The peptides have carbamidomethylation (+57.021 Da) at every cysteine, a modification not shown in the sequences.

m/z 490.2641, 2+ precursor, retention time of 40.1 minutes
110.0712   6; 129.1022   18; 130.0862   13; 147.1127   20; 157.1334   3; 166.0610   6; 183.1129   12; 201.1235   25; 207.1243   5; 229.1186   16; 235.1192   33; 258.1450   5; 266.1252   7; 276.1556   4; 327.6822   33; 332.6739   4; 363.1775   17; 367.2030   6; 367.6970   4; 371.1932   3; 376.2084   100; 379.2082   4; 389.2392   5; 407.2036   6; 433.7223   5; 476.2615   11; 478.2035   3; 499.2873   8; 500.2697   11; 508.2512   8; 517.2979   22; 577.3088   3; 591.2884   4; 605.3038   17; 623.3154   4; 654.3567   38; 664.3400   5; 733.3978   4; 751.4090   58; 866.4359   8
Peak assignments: 147.11: y1, 276.16: y2, 389.24: y3, 517.30: y4, 654.36: y5, 327.68: y5^2, 751.41: y6, 376.21: y6^2, 866.44: y7, 433.72: y7^2, 229.12: b2, 591.29: b5, 129.10: y1-H2O, 130.09: y1-NH3, 258.15: y2-H2O, 499.29: y4-H2O, 500.27: y4-NH3, 733.40: y6-H2O, 367.20: y6-H2O^2, 367.70: y6-NH3^2, 201.12: a2, 207.12: PH-CO internal, 235.12: PH internal, 266.13: HQ internal, 363.18: PHQ internal, 371.19: QLE internal, 379.21: HQL internal, 476.26: PHQL internal, 478.20: DPHQ internal, 508.25: HQLE internal, 605.30: PHQLE internal, 110.07: imm H
First choice: IDPHQLEK (prob. 99%)
Calculated mass: 978.5134 Da
Error: +0.2 ppm
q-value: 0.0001
Source protein: Pyruvate, phosphate dikinase (GQ588_03370, A0A857DGC1)
Order taken from the database: none

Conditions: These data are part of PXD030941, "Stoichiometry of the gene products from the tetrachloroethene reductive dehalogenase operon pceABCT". The sample was obtained from Dehalobacter restrictus. Proteins were digested with trypsin. How were the spectra acquired? On Orbitrap Exploris 480, using HCD.